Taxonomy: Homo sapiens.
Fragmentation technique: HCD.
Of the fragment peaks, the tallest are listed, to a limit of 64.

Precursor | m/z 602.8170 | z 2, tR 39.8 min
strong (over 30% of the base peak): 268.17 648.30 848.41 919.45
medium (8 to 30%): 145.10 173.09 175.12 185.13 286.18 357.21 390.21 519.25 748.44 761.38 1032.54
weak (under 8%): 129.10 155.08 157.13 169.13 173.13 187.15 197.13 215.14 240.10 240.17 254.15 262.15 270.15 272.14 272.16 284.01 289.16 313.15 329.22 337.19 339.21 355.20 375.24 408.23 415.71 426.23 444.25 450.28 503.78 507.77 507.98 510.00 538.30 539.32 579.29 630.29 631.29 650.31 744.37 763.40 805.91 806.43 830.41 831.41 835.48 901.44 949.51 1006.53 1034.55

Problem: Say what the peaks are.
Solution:
  145.10 a2
  155.08 b2-H2O
  157.13 IA-CO internal
  173.09 b2
  175.12 y1
  185.13 IA internal
  187.15 TI-CO internal
  197.13 TI-H2O internal
  215.14 TI internal
  254.15 IAS-H2O internal
  268.17 b3-H2O
  272.14 y2-NH3
  272.16 IAS internal
  286.18 b3
  289.16 y2
  329.22 a4
  339.21 b4-H2O
  357.21 b4
  390.21 y3
  415.71 y7-H2O^2
  426.23 b5-H2O
  444.25 b5
  507.77 y9-H2O^2
  519.25 y4
  539.32 b6-H2O
  630.29 y5-H2O
  648.30 y5
  761.38 y6
  830.41 y7-H2O
  831.41 y7-H2O M+1
  848.41 y7
  901.44 y8-H2O
  919.45 y8
  1032.54 y9

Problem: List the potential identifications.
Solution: ATIASLEETNR 99%

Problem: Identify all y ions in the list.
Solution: y1, y2, y3, y4, y5, y6, y7, y8 and y9.

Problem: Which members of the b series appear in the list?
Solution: b2, b3, b4 and b5.